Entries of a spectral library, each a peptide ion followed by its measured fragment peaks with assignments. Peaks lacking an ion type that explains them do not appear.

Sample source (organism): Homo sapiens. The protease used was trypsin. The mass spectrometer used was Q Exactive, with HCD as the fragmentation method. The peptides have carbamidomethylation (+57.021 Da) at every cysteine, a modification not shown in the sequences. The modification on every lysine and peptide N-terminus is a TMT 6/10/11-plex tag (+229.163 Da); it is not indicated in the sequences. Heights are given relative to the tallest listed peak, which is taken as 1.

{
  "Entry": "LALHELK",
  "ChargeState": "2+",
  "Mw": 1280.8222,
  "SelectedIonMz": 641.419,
  "mass": [110.072, 230.170, 315.260, 343.255, 376.276, 386.299, 414.292, 489.361, 499.382, 527.376, 618.403, 636.441, 664.436, 755.461, 793.477, 868.547, 906.557, 939.585],
  "intensity": [0.32, 1.00, 0.17, 0.28, 0.39, 0.06, 0.39, 0.24, 0.06, 0.24, 0.22, 0.06, 0.12, 0.26, 0.16, 0.10, 0.06, 0.12],
  "ion": ["immonium H", "cleaved tag", "a1", "b1", "y1", "a2", "b2", "y2", "a3", "b3", "y3", "a4", "b4", "y4", "b5", "y5", "b6", "y6"]
}
Estimated confidence: confident, 99%

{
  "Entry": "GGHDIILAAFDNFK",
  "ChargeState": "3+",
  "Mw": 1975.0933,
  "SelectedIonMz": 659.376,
  "mass": [110.072, 120.081, 230.170, 241.140, 298.653, 355.196, 376.276, 411.738, 523.345, 596.299, 637.386, 709.384, 752.418],
  "intensity": [0.43, 0.51, 0.84, 0.11, 0.78, 0.64, 1.00, 0.26, 0.24, 0.37, 0.15, 0.18, 0.11],
  "ion": ["immonium H", "immonium F", "cleaved tag", "b3^2", "b4^2", "b5^2", "y1", "b6^2", "y2", "b4", "y3", "b5", "y4"]
}
Estimated confidence: confident, 99%

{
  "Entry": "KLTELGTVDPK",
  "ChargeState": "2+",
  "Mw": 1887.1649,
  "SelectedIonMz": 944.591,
  "mass": [230.171, 376.277, 473.330, 559.435, 587.431, 588.354, 601.379, 700.515, 708.428, 801.555, 902.603, 930.612, 935.575, 1043.686, 1100.693, 1201.745, 1300.815, 1397.824, 1415.855],
  "intensity": [0.28, 0.11, 1.00, 0.02, 0.09, 0.02, 0.01, 0.04, 0.03, 0.02, 0.01, 0.08, 0.02, 0.04, 0.03, 0.04, 0.03, 0.01, 0.42],
  "ion": ["cleaved tag", "y1", "y2", "a1", "b1", "y3", "b7^2", "b2", "b9^2", "b3", "a4", "b4", "prec-18^2", "b5", "b6", "b7", "b8", "b9-18", "b9"]
}
Estimated confidence: confident, 99%